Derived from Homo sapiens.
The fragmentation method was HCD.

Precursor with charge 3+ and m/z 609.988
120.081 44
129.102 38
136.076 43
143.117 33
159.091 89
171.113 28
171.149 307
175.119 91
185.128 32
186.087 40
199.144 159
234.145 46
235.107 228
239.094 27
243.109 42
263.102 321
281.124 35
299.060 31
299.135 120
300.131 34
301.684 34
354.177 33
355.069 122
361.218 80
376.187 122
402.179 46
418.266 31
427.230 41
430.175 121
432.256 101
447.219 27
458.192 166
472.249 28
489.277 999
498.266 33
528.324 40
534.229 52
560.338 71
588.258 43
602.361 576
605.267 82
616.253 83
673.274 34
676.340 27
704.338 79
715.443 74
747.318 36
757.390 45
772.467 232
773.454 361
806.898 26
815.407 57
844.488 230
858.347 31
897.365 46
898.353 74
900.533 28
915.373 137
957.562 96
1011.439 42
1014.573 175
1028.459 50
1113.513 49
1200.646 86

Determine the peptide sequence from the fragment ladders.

Converting the precursor at m/z 609.988 (3+) to neutral mass gives 1826.942 Da.

From the C-terminus, the y series, with water plus one proton (19.018) as its origin:
y1 175.119: +156.101 = R
y(n) 361.218: +186.099 = a gap that may be W, or S + V (this step gives no order)
y(n) 432.256: +71.038 = A
y(n) 489.277: +57.021 = G
y(n) 602.361: +113.084 = L/I
y(n) 715.443: +113.082 = L/I
y(n) 772.467: +57.024 = G
y(n) 900.533: +128.066 = Q
y(n) 1014.573: +114.040 = perhaps N, or G + G
y(n) 1200.646: +186.073 = W
Delta (MH+ - last y): 627.30 = residues left unassigned

b ions read from the N-terminal end; the starting point is a proton (1.007):
b2 199.144: +198.137 = perhaps V + V
b(n) 1113.513: +914.369 = residues left unassigned

Between the cleavages of b 199.144 and y 1200.646, by the precursor mass: 429.17 = residues left unassigned

Result: <198.137><429.17>W<114.040>QGLLGA<186.099>R, incomplete where a mass is shown. Read L as L or I.

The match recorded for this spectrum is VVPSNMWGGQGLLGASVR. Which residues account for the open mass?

198.137 Da is VV, whose residues add up to 198.137.
429.17 Da is PSNM, whose residues add up to 429.168.
114.040 Da is GG, whose residues add up to 114.043.
186.099 Da is SV, whose residues add up to 186.100.
Total: 1826.946 Da calculated, 1826.942 Da from the precursor.

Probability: 0.99
Fragment annotation: int. GL-CO at 143.117 | W immonium at 159.091 | int. GL at 171.113 | a2 at 171.149 | y1 at 175.119 | int. GQ at 186.087 | b2 at 199.144 | int. GGQ at 243.109 | int. PSN-H2O at 281.124 | int. PSN at 299.135 | int. GGQG at 300.131 | y6++ at 301.684 | y3 at 361.218 | int. PSNM at 430.175 | y4 at 432.256 | y5-NH3 at 472.249 | y5 at 489.277 | y6 at 602.361 | int. PSNMW at 616.253 | int. PSNMWG at 673.274 | y7 at 715.443 | y8 at 772.467 | y16-NH3++ at 806.898 | y16++ at 815.407 | y9 at 900.533 | y11 at 1014.573 | b11 at 1113.513 | y12 at 1200.646